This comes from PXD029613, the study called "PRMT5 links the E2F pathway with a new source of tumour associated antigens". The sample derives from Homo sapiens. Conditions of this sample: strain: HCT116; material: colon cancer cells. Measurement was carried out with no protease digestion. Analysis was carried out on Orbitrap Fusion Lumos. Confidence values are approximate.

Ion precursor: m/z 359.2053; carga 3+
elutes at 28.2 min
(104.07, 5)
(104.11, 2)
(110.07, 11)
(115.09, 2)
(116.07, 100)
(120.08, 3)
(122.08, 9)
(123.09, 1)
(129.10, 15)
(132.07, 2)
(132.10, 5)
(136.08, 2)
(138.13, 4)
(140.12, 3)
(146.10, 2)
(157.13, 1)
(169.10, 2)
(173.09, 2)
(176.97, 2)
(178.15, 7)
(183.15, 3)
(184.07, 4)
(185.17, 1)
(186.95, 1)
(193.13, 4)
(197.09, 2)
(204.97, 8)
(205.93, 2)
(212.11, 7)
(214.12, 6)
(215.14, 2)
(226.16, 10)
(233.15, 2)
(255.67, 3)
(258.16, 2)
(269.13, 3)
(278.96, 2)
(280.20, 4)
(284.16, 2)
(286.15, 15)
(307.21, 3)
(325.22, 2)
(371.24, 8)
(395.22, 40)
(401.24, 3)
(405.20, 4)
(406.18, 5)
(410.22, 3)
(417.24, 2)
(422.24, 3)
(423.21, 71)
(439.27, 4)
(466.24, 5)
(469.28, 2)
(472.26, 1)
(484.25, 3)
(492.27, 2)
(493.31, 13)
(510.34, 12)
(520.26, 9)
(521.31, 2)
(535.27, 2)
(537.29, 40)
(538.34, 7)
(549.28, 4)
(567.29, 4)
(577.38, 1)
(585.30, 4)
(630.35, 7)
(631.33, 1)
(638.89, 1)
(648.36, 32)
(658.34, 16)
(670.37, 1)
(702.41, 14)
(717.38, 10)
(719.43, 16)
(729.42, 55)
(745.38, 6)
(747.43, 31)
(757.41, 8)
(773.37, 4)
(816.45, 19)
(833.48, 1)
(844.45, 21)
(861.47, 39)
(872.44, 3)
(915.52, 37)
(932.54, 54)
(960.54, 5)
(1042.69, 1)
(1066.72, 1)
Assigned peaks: {"y(1) +P": 116.07, "y(2) +V": 215.14, "b(2) +RE": 286.15, "b(3) +H": 423.21, "b(3)++": 212.11, "b(4) +P": 520.26, "b(5) +K": 648.36, "b(6) +V": 747.43, "b(7) +N": 861.47, "b(8) +V": 960.54, "b(2)-NH3": 269.13, "b(3)-H2O": 405.20, "b(3)-NH3": 406.18, "b(5)-H2O": 630.35, "b(5)-NH3": 631.33, "b(6)-H2O": 729.42, "b(7)-NH3": 844.45, "b(8)-NH3++": 472.26, "a(2)": 258.16, "a(3)": 395.22, "a(4)": 492.27, "a(6)": 719.43, "a(7)": 833.48, "a(8)": 932.54, "internal-VN": 214.12, "internal-PK": 226.16, "internal-PKV": 325.22, "internal-PKVN": 439.27, "internal-PKVNV": 538.34, "Imm-H": 110.07}
Candidate peptides: {"REHPKVNVP": "confident"}
PTMs: none
Error: +0.6 ppm
Backbone bonds with an ion: 7 of 8
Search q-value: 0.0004
Protein: Nucleobindin-1 (NUCB1, Q02818)
Observed mass: 1074.594 Da
Order not shown by the fragments: R1-E2